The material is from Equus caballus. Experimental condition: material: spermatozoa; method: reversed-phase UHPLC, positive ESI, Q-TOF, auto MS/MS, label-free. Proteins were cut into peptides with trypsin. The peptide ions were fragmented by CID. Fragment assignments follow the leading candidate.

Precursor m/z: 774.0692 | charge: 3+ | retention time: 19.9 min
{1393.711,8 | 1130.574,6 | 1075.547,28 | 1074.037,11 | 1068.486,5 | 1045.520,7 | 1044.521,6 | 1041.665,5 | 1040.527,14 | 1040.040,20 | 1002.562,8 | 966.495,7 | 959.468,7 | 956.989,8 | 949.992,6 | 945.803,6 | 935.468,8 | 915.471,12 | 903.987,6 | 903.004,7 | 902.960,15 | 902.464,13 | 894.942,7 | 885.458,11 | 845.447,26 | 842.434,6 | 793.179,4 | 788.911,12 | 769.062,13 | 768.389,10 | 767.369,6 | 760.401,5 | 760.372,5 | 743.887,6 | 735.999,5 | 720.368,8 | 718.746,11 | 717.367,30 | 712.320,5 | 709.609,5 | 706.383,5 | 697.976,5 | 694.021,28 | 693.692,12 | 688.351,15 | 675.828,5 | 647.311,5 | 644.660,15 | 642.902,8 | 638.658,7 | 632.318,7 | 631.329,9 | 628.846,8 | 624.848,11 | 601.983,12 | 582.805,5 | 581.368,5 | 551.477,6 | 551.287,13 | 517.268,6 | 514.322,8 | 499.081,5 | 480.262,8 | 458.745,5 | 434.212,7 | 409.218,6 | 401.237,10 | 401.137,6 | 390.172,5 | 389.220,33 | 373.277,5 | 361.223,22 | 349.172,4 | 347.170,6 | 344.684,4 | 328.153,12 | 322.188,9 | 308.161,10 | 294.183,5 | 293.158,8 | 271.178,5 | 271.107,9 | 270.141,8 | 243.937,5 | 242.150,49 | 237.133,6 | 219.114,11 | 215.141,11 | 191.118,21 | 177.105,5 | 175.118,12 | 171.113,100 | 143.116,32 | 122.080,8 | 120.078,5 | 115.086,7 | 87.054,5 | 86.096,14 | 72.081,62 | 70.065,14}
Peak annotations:
- immonium P, 70.065
- immonium V, 72.081
- immonium L/I, 86.096
- immonium N, 87.054
- immonium F, 120.078
- a2, 143.116
- b2, 171.113
- y1, 175.118
- int(AF-CO), 191.118
- int(AF), 219.114
- int(HV), 237.133
- b3, 242.150
- int(LHA), 322.188
- y6²⁺, 344.684
- int(AFQ), 347.170
- a4, 361.223
- b4, 389.220
- y3, 409.218
- int(PQAH), 434.212
- y4, 480.262
- b5, 517.268
- y5, 551.287
- y11²⁺, 628.846
- b6, 631.329
- y6, 688.351
- y18³⁺, 693.692
- y18³⁺+i, 694.021
- y19³⁺, 717.367
- b14²⁺, 760.401
- parent-NH3³⁺, 768.389
- y15²⁺, 845.447
- b16²⁺, 885.458
- y16²⁺, 902.464
- y16²⁺+i, 902.960
- y8, 915.471
- y17²⁺, 966.495
- y18²⁺, 1040.040
- y9, 1044.521
- y9+i, 1045.520
- y19²⁺, 1075.547
- y12, 1393.711
Proposed peptide: AVAFQNPQAHVIENLHAAAYR
Match confidence: very high
Mods: none
Share of listed intensity explained: 62%
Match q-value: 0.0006
Precursor neutral mass: 2319.186 Da
Order not fixed by the main ion series: A1-V2, P7-A9, V11-I12, A19-Y20